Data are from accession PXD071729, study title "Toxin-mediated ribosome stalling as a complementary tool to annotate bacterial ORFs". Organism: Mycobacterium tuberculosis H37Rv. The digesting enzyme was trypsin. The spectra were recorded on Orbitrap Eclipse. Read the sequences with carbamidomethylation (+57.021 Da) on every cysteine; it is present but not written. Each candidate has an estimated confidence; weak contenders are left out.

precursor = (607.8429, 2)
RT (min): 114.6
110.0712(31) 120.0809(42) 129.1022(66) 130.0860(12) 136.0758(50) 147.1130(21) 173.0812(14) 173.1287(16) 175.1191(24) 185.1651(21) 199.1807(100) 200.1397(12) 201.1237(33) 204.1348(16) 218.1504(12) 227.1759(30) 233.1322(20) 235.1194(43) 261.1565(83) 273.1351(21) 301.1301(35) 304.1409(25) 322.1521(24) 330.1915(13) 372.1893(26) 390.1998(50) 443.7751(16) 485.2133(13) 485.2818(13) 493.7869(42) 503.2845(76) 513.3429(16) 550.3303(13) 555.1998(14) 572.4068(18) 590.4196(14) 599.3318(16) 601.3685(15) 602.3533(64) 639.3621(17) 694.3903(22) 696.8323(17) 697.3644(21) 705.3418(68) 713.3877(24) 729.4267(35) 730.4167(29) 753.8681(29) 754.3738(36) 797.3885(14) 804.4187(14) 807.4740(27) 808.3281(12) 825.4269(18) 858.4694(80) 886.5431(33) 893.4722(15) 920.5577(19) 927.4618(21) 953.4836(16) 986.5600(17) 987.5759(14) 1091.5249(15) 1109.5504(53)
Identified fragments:
- 175.1191: y1
- 601.3685: y5
- 729.4267: y6
- 858.4694: y7
- 986.5600: y8
- 493.7869: y8++
- 550.3303: y9++
- 201.1237: a2
- 599.3318: precursor-NH3++
Proposed peptides:
1. DLKEQLEALR | almost certain, 99%
Elemental formula: C52H91N15O18; Precursor error: +3.8 ppm; Bond coverage: 6 of 9; Species: Mycobacterium tuberculosis; Measured neutral mass: 1213.671 Da
Probable second peptide in the scan: ILSPHYSEYQVLEGGK, 3+, precursor 607.31. Ions: y1 147.1130, y2 204.1348, b2 227.1759, y3 261.1565, y4 390.1998, y5 503.2845, y6 602.3533, y8 893.4722, b8 927.4618, y10 1109.5504